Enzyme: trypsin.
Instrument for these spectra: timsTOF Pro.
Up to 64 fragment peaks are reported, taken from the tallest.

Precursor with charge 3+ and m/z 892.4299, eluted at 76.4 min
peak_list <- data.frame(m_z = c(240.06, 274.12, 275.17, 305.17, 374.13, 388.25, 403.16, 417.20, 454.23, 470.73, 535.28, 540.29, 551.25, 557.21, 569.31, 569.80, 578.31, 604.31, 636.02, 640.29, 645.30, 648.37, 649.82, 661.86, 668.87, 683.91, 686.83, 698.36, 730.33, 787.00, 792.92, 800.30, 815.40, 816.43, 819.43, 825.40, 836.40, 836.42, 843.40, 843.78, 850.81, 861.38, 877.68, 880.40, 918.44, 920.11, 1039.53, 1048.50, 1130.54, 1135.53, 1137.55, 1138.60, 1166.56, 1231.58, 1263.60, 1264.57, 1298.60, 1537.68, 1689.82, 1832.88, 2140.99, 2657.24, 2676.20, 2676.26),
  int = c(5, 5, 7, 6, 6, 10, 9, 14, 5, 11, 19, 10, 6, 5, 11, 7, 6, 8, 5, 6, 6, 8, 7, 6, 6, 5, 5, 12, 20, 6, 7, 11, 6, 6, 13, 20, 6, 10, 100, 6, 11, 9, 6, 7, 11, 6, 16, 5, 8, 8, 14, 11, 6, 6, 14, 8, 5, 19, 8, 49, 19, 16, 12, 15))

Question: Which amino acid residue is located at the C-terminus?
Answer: That is lysine (K).

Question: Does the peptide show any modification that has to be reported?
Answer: Yes, the following: carbamidomethylation on C12 and oxidation on M21.

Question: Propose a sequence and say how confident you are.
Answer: LTSDPTDIPVVC(cam)LESDNGNIM(ox)IQK [99%]

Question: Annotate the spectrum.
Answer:
  274.12 internal C(cam)L
  275.17 y2
  388.25 y3
  403.16 internal C(cam)LE
  417.20 b4
  535.28 y4
  569.31 internal PVVC(cam)L
  648.37 y5
  730.33 b7
  815.40 a8
  819.43 y7
  825.40 b8-H2O
  843.40 b8
  1039.53 b10
  1048.50 y9
  1135.53 y10
  1138.60 b11
  1264.57 y11
  1298.60 b12
  1537.68 y13
  1832.88 y16
  2140.99 b20

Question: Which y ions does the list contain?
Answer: y2, y3, y4, y5, y7, y9, y10, y11, y13 and y16.

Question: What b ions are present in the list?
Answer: b4, b7, b8, b10, b11, b12 and b20.